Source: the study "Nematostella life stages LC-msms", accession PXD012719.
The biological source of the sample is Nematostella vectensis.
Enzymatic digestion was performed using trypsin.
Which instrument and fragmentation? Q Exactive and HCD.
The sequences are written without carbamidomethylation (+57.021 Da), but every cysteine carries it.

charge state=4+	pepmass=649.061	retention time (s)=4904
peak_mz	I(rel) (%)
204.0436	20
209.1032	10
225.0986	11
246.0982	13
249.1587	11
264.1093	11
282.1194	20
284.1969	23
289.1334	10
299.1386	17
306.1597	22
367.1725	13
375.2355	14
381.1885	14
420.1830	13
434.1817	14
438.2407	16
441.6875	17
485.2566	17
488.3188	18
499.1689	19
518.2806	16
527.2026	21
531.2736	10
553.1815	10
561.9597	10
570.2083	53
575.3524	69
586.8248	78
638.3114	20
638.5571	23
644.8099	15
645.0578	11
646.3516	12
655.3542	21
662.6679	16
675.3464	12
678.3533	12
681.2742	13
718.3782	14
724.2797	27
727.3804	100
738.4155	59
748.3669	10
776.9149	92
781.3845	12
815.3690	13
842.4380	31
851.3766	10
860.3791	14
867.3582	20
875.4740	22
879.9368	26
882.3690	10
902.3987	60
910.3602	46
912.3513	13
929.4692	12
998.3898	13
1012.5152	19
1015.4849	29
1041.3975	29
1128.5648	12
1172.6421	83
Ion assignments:
  375.2355 y3
  488.3188 y4
  575.3524 y5
  738.4155 y6
  875.4740 y7
  438.2407 y7^2
  1172.6421 y10
  586.8248 y10^2
  655.3542 y11^2
  727.3804 y13^2
  485.2566 y13^3
  776.9149 y14^2
  518.2806 y14^3
  842.4380 y15^2
  561.9597 y15^3
  1012.5152 y18^2
  675.3464 y18^3
  204.0436 b1
  499.1689 b4
  570.2083 b5
  724.2797 b7
  910.3602 b8
  1041.3975 b9
  646.3516 y11-H2O^2
  718.3782 y13-H2O^2
  882.3690 a8
  644.8099 parent-NH3^4
  209.1032 internal-HA
  225.0986 internal-SH
  264.1093 internal-GSH-H2O
  282.1194 internal-GSH
  367.1725 internal-GTHA
  381.1885 internal-VGSH
  645.0578 parent-NH3^4+i
Rank 1: (+43.01)-CGTHAPGWMVGSHPSLHYSLVTR
Confidence: 70%
Measured neutral mass: 2592.215 Da